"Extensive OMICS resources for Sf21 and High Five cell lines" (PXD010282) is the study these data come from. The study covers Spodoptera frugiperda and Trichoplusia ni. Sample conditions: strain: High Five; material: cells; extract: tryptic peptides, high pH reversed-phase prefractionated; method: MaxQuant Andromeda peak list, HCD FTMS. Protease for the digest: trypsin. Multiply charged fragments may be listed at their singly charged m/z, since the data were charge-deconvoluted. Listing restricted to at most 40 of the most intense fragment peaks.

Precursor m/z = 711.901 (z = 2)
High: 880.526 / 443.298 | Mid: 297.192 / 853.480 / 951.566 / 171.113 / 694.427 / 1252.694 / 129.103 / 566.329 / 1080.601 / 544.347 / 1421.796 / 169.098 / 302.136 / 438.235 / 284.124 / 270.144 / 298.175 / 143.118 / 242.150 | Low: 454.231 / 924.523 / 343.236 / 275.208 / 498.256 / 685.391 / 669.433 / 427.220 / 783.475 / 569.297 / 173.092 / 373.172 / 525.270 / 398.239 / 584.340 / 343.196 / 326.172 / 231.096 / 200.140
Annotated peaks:
129.103,y(1)-18
143.118,a(2)
169.098,int(AP)
171.113,b(2)
173.092,int(AT)
200.140,int(AK)
231.096,int(TE)
242.150,b(3)
270.144,int(PAT)
275.208,y(2)
284.124,int(ATE-18)
297.192,int(PAK)
302.136,int(ATE)
343.196,b(4)
373.172,int(ATEA)
398.239,int(TPAK)
438.235,int(PAPAT)
443.298,y(4)
454.231,b(5)-18
525.270,b(6)-18
544.347,y(5)
566.329,int(PATPAK)
694.427,y(7)-18
783.475,y(8)
880.526,y(9)
951.566,y(10)
1080.601,y(11)
1252.694,y(13)
Hits:
  AVATEAPAPATPAKK	firm
Mods: none
Cleavages seen: 9 of 14
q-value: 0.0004
Precursor neutral mass: 1421.787 Da
Termini: one end was not made by the enzyme
Stretches of unproven order: A1-V2, A8-A10, P12-A13